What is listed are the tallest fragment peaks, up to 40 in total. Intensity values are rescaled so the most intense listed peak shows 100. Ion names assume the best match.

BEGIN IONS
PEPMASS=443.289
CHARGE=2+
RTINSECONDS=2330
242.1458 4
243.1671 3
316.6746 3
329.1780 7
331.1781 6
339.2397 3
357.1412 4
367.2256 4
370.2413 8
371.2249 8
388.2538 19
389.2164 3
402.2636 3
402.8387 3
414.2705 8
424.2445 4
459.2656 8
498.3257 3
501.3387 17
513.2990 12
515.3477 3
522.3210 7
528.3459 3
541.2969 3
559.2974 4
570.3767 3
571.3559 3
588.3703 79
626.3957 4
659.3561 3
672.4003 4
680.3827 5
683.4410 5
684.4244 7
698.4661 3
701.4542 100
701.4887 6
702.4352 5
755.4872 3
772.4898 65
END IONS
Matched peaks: y3 388.2538; y4 501.3387; y5 588.3703; y6 701.4542; y7 772.4898; b5 498.3257; y2-NH3 243.1671; y3-H2O 370.2413; y3-NH3 371.2249; y6-H2O 683.4410; y6-NH3 684.4244
Peptide: LALSLQIK 99%
Modified residues: none | Elemental formula: C41H76N10O11 | Intensity explained: 71% | Bonds covered: 5 of 7 | From protein: TonB-dependent receptor (CCNA_01859, A0A0H3C8C8) | Location: 635-642 | Precursor neutral mass: 884.563 Da | Order not shown by the fragments: Q6-K8

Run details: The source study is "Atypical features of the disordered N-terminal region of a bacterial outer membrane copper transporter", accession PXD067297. The sample was obtained from Caulobacter vibrioides NA1000. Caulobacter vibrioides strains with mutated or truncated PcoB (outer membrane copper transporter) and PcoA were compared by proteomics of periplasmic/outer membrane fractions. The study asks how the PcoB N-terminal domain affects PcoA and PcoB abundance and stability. The sample: strain: NA1000; medium: PYE. Digestion was done with trypsin. Spectrometer: timsTOF Pro.